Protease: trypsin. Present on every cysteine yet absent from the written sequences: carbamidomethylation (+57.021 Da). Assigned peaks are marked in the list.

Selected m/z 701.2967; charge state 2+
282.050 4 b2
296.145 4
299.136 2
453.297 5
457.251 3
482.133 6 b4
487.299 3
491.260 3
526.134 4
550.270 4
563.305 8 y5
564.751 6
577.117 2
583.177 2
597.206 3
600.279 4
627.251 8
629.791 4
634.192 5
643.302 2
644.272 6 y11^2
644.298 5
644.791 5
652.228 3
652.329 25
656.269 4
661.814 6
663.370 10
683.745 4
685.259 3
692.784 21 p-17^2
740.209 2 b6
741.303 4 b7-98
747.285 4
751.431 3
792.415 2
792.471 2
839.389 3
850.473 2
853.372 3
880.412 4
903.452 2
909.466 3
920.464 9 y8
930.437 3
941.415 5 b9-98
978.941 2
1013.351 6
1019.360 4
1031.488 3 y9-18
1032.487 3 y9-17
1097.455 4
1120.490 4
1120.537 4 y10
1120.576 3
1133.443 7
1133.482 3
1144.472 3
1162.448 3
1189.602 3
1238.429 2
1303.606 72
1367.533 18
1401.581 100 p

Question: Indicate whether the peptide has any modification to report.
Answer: Yes, list phosphorylation on S2.

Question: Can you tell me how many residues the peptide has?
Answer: The peptide is 12 residues long.

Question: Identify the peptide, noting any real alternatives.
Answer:
  NS(+79.97)AEEEVLSSEK: 99%

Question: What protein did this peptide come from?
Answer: PHD finger protein 14 (PHF14, O94880), residues 83 to 94.

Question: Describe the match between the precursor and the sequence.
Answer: We calculate m/z 701.2927, so the error is +5.7 ppm.